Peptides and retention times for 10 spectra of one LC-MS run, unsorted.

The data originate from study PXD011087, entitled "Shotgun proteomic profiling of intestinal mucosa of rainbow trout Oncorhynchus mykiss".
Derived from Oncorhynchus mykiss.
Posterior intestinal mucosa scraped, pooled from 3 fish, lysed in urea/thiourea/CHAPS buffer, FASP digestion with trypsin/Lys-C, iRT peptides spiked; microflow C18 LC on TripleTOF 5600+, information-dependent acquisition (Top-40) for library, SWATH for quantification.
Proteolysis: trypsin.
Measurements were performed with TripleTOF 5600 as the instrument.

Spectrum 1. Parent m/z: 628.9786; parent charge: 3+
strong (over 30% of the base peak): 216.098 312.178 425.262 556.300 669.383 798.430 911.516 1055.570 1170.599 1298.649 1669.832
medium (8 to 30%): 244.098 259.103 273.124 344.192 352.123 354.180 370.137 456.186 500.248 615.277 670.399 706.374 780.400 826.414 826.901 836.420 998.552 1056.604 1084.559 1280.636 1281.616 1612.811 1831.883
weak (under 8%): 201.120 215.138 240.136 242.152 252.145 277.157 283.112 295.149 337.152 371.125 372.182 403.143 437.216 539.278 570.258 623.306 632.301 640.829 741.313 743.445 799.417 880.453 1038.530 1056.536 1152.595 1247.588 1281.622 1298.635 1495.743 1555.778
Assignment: SQGGGSIQDGSLEIMLHR
Reliability: almost certain
Assigned peaks:
y2 312.178
y3 425.262
y4 556.300
y5 669.383
y6 798.430
y7 911.516
y8 998.552
y9 1055.570
y10 1170.599
y11 1298.649
y12++ 706.374
y14 1555.778
y15 1612.811
y16 1669.832
b2 216.098
b3 273.124
y2-NH3 295.149
y4-NH3 539.278
y9-NH3 1038.530
y10-H2O 1152.595
y11-H2O 1280.636
y11-NH3 1281.622
y11-H2O++ 640.829
y16-H2O++ 826.414
y16-NH3++ 826.901
b5-NH3 370.137
b6-H2O 456.186
b7-NH3 570.258
precursor-NH3+++ 623.306
int. IQ 242.152
int. GGGS 259.103
Elution time: 56.9 minutes

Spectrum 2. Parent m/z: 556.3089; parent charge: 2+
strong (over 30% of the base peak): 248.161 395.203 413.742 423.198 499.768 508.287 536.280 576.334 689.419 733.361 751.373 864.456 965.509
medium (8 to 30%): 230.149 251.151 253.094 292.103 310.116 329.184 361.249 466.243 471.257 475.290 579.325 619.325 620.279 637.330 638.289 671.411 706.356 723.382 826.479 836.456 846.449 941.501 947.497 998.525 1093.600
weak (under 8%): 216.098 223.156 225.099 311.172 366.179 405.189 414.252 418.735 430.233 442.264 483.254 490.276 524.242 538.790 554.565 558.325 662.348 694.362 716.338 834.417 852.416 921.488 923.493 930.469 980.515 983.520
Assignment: LGDHITNLTK
Reliability: almost certain
Assigned peaks:
y2 248.161
y3 361.249
y4 475.290
y5 576.334
y6 689.419
y7 826.479
y7++ 413.742
y8 941.501
y8++ 471.257
y9 998.525
y9++ 499.768
b4 423.198
b5 536.280
b6 637.330
b7 751.373
b8 864.456
b9 965.509
b9++ 483.254
y2-H2O 230.149
y5-H2O 558.325
y6-H2O 671.411
y8-H2O 923.493
y9-H2O 980.515
b4-H2O 405.189
b6-H2O 619.325
b7-H2O 733.361
b8-H2O 846.449
b9-H2O 947.497
a4 395.203
a5 508.287
a7 723.382
int. TN 216.098
int. HI-CO 223.156
int. DH-CO 225.099
int. HI 251.151
int. DH 253.094
int. GDH 310.116
int. ITN-H2O 311.172
int. ITN 329.184
int. DHI 366.179
int. TNLT 430.233
int. ITNL 442.264
int. HITN 466.243
Elution time: 31.3 minutes

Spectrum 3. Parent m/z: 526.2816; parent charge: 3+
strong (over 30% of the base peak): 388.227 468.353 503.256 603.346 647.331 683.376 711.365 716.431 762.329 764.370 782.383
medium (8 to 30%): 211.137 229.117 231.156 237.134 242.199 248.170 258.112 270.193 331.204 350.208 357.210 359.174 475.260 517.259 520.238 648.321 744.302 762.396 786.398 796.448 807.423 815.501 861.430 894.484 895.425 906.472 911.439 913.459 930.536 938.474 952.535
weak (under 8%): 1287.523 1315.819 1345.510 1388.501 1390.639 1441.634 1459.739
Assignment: KDIVFLVDGSDGVGR
Reliability: almost certain
Assigned peaks:
y3 331.204
y4 388.227
y5 503.256
y8 762.329
b3 357.210
b5 603.346
b6 716.431
b7 815.501
b8 930.536
b6-NH3++ 350.208
Elution time: 55.9 minutes

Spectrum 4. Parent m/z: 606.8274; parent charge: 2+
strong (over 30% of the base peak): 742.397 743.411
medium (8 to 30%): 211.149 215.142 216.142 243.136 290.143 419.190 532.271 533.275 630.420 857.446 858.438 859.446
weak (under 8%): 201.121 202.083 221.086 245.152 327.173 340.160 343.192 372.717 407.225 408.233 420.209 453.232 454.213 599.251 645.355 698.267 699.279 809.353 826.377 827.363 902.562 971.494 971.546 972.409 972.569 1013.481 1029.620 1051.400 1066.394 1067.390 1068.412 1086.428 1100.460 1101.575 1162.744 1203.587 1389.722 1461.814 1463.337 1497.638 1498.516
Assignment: ELLDPIIEDR
Reliability: almost certain
Assigned peaks:
y2 290.143
y3 419.190
y4 532.271
y5 645.355
y6 742.397
y7 857.446
b2 243.136
y7-H2O++ 420.209
b4-H2O 453.232
a2 215.142
Elution time: 59.1 minutes

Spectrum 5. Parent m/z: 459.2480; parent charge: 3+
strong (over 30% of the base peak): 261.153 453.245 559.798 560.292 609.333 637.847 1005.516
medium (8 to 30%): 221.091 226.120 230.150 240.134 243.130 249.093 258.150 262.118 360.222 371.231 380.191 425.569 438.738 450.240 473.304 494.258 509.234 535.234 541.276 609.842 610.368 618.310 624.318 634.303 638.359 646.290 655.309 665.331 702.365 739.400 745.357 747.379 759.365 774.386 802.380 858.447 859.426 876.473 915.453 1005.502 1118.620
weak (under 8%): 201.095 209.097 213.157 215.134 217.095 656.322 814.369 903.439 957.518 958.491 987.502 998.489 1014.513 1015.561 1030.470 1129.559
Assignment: TGVIEHEHIVNK
Reliability: almost certain
Assigned peaks:
y2 261.153
y3 360.222
y4 473.304
y5 610.368
y6 739.400
y7 876.473
y7++ 438.738
y8 1005.516
y9++ 559.798
y10++ 609.333
y11++ 637.847
y11+++ 425.569
b4 371.231
b8 903.439
y7-H2O 858.447
y7-NH3 859.426
y8-H2O 987.502
y8-H2O++ 494.258
b3-H2O 240.134
b9-H2O 998.489
a3 230.150
precursor-H2O+++ 453.245
int. IEH 380.191
int. IEHE 509.234
Elution time: 23.3 minutes

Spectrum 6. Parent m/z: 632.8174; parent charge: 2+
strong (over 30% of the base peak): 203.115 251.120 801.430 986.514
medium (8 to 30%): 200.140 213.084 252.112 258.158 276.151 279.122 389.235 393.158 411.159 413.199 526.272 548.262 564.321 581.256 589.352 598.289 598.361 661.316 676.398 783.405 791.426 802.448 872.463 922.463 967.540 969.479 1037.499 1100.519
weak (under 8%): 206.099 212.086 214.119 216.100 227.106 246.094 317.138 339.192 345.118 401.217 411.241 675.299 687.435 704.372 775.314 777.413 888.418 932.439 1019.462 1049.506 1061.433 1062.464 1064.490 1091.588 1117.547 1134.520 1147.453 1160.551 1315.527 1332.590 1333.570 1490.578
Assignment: FMNAPDSLIEK
Reliability: almost certain
Assigned peaks:
y2 276.151
y3 389.235
y5 589.352
y6 704.372
y7 801.430
y7++ 401.217
y8 872.463
y9 986.514
y10 1117.547
b3 393.158
y7-H2O 783.405
y9-NH3 969.479
b10-H2O 1100.519
a2 251.120
int. PD 213.084
int. PDSL 413.199
Elution time: 52.3 minutes

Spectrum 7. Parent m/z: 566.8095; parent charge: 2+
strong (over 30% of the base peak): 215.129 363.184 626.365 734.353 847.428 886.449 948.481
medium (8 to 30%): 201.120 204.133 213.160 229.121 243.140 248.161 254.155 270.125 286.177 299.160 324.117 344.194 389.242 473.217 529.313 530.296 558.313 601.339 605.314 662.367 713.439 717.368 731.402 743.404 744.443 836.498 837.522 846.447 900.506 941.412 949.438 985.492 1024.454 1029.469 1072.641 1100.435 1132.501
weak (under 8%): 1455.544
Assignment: AITLEELSEK
Reliability: almost certain
Assigned peaks:
y3 363.184
y5 605.314
y6 734.353
y7 847.428
y8 948.481
b3 286.177
int. TLEE 473.217
Elution time: 51.6 minutes

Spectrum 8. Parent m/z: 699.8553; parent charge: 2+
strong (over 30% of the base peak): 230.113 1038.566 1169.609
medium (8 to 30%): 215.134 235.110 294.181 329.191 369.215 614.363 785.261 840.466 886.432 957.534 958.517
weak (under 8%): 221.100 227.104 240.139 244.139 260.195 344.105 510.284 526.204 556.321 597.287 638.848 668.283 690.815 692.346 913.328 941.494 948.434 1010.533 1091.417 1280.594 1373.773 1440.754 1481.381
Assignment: TQMPTPETALPGR
Reliability: almost certain
Assigned peaks:
y3 329.191
y6 614.363
y8 840.466
y9 941.494
y10 1038.566
y11 1169.609
b2 230.113
int. PE 227.104
int. PTPETA 597.287
Elution time: 44.9 minutes

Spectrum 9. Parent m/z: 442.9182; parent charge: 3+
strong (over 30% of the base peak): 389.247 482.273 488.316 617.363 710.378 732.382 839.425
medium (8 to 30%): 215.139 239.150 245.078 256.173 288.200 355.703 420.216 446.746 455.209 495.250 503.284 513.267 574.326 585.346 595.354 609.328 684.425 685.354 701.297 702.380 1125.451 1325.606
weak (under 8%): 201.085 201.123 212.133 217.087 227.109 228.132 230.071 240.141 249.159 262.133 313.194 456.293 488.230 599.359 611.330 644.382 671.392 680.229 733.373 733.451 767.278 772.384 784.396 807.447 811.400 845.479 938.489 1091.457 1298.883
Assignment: VRPELDEVTLR
Reliability: almost certain
Assigned peaks:
y2 288.200
y3 389.247
y4 488.316
y5 617.363
y6 732.382
y7 845.479
b2 256.173
b4 482.273
b5 595.354
b6 710.378
b7 839.425
b7++ 420.216
b8 938.489
y5-H2O 599.359
b2-NH3 239.150
int. VT 201.123
int. TL 215.139
int. PELD 455.209
Elution time: 44.6 minutes

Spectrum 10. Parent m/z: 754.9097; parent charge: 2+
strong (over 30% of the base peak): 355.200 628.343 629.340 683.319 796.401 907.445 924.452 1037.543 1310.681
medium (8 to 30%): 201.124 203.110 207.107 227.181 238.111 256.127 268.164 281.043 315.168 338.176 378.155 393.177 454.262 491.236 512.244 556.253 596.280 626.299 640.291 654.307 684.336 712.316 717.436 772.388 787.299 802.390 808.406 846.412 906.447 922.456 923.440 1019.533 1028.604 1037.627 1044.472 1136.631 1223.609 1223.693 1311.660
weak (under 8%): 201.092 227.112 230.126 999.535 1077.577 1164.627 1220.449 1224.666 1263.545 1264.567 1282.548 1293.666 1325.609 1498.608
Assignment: VVSSVLQLGNMSFK
Reliability: almost certain
Assigned peaks:
y4 512.244
y5 626.299
y6 683.319
y7 796.401
y8 924.452
y9 1037.543
y10 1136.631
y12 1310.681
y8-H2O 906.447
y8-NH3 907.445
y9-H2O 1019.533
y12-NH3 1293.666
b3-H2O 268.164
b4-H2O 355.200
b5-H2O 454.262
Elution time: 68.5 minutes